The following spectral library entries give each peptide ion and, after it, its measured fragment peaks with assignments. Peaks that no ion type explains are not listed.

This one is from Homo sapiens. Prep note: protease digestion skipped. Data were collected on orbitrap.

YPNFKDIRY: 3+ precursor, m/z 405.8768
-----
120.081; 619 "imm. F"
136.076; 999 "imm. Y"
212.104; 159 "internal PN"
451.268; 345 "y3"
566.295; 136 "y4"
694.390; 118 "y5"
841.458; 152 "y6"
938.475; 87 "y7-NH3"
955.502; 228 "y7"
-----
Assignment confidence: high, 99%